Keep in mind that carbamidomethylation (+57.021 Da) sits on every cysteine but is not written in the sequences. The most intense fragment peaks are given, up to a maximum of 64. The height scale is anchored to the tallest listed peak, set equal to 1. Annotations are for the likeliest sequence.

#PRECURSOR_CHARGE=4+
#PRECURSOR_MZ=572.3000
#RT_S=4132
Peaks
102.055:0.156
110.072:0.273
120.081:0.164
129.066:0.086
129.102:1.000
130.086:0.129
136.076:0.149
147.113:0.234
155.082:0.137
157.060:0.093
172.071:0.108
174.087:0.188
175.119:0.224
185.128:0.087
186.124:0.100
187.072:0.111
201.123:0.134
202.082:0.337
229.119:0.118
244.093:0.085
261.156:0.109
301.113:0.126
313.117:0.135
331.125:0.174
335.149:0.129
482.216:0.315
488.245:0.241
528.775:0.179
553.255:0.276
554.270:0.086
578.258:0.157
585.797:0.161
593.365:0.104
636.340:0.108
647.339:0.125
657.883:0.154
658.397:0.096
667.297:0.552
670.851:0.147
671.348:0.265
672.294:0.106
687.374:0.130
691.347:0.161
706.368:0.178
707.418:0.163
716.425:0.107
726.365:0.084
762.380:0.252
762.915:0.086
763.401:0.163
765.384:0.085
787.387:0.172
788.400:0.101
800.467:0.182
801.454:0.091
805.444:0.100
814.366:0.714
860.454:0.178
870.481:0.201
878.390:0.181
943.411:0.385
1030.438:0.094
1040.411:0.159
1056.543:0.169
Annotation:
102.055 immonium E
129.102 y1-18
130.086 y1-17
147.113 y1
261.156 y2
528.775 y9^2+
578.258 b5
585.797 y10^2+
670.851 y12^2+
691.347 b6
706.368 y13^2+
762.380 b7
762.915 y14^2+
1056.543 y9
Shortlist:
#1 KTTSCLALAAVNPEDRNALNK - probable
Mods: only the fixed ones | Formula: C95H164N30O33S | Calculated mass: 2285.1798 Da | Error: -3.9 ppm | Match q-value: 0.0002 | Observed mass: 2285.171 Da

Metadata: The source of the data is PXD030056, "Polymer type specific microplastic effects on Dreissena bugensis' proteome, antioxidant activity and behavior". Species: Dreissena rostriformis bugensis. Proteins were subjected to digestion with trypsin. The measurements were made on Q Exactive HF-X.